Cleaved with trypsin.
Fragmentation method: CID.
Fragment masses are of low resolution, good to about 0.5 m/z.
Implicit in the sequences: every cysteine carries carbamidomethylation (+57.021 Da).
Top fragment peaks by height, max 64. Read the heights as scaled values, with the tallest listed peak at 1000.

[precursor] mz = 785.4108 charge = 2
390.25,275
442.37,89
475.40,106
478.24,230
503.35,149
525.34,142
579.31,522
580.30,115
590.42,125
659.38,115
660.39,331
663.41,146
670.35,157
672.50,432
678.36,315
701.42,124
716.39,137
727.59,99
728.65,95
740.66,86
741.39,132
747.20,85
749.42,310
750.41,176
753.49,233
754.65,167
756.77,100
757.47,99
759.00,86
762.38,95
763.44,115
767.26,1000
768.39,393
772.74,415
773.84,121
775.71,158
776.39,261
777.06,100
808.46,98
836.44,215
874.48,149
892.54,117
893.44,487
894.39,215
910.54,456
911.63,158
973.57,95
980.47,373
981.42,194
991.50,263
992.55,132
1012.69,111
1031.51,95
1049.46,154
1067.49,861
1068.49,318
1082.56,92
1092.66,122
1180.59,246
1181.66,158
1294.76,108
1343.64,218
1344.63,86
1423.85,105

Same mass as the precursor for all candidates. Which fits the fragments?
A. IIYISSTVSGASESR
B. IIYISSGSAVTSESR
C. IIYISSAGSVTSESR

IIYISSGSAVTSESR (B). The b and y ion matches total 12 for A, 18 for B and 16 for C.

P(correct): 99%
Ions assigned: b3 = 390.25, a4 = 475.40, y4 = 478.24, b4 = 503.35, y5 = 579.31, y5 iso1 = 580.30, b5 = 590.42, b6-H2O = 659.38, y13²⁺ = 672.50, y6 = 678.36, b7-H2O = 716.39, y7 = 749.42, y7 iso1 = 750.41, parent-H2O²⁺ = 776.39, y8 = 836.44, b9-H2O = 874.48, b9 = 892.54, y9 = 893.44, y9 iso1 = 894.39, b10-H2O = 973.57, y10 = 980.47, y10 iso1 = 981.42, b10 = 991.50, b10 iso1 = 992.55, y11-H2O = 1049.46, y11 = 1067.49, y11 iso1 = 1068.49, b11 = 1092.66, y12 = 1180.59, y12 iso1 = 1181.66, y13 = 1343.64, y13 iso1 = 1344.63